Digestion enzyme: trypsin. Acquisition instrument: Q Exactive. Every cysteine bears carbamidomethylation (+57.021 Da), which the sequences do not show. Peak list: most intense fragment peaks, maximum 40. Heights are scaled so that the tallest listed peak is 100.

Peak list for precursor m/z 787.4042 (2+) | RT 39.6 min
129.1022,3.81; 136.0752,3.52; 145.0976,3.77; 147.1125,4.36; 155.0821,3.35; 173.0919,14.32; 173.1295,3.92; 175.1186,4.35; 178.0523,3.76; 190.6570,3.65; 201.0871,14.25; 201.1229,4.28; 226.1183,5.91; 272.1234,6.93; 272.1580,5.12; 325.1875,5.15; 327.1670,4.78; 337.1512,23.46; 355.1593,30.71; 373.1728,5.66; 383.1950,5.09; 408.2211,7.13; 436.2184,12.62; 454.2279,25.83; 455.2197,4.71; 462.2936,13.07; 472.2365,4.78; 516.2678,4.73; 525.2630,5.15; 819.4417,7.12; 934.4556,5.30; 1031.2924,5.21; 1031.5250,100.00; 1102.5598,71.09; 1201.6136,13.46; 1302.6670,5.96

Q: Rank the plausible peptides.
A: EAATVAPDELDTTLK
How sure: 99%

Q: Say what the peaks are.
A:
y1 +K	147.1125
y4 +TTL	462.2936
y7 +ELD	819.4417
y8 +D	934.4556
y9 +P	1031.5250
y9²⁺	516.2678
y10 +A	1102.5598
y11 +V	1201.6136
y12 +T	1302.6670
b2 +EA	201.0871
b3 +A	272.1234
b4 +T	373.1728
b5 +V	472.2365
y1-H2O	129.1022
b4-H2O	355.1593
b5-H2O	454.2279
b6-H2O	525.2630
a2	173.0919
int. TV-CO	173.1295
int. TV	201.1229
int. ATV	272.1580

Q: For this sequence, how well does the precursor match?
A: The error is +3.5 ppm relative to the theoretical m/z of 787.4014.

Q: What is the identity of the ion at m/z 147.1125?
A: The ion at m/z 147.1125 is y1, corresponding to the last residue (K), charge 1+.